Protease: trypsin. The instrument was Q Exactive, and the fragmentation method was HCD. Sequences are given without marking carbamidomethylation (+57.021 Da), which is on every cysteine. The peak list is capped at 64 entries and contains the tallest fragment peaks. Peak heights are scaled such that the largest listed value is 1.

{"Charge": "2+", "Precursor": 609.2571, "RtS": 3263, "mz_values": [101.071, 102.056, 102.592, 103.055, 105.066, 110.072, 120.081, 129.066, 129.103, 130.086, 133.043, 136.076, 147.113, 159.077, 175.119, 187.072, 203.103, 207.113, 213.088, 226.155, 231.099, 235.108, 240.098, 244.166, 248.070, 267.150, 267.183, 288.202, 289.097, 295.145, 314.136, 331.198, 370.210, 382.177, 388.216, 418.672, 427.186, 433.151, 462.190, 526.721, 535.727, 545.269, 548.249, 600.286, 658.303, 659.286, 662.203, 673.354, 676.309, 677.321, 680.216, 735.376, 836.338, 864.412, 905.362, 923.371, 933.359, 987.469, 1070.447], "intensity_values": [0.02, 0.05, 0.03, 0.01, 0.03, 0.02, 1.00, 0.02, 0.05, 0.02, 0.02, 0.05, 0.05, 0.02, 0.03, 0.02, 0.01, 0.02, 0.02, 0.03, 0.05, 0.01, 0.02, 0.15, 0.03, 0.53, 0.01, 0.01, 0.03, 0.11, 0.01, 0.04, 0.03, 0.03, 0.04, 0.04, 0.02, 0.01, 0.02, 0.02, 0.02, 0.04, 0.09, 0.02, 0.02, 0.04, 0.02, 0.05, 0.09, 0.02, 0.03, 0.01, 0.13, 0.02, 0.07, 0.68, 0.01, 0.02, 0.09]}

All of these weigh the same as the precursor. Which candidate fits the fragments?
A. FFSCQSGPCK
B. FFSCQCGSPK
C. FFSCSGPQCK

Select B (FFSCQCGSPK). Counting the matched b and y ions gives 11 for A, 14 for B and 10 for C.

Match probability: 99%
Identified fragments: 147.113 is y1+ | 244.166 is y2+ | 331.198 is y3+ | 388.216 is y4+ | 548.249 is y5+ | 676.309 is y6+ | 836.338 is y7+ | 418.672 is y7++ | 923.371 is y8+ | 462.190 is y8++ | 1070.447 is y9+ | 535.727 is y9++ | 295.145 is b2+ | 382.177 is b3+ | 129.103 is y1-H2O+ | 130.086 is y1-NH3+ | 226.155 is y2-H2O+ | 370.210 is y4-H2O+ | 658.303 is y6-H2O+ | 659.286 is y6-NH3+ | 905.362 is y8-H2O+ | 526.721 is y9-H2O++ | 267.150 is a2+ | 207.113 is int FS-CO | 235.108 is int FS | 248.070 is int SC | 289.097 is int CQ | 433.151 is int QCGS | 101.071 is imm Q | 120.081 is imm F | 133.043 is imm C(cam)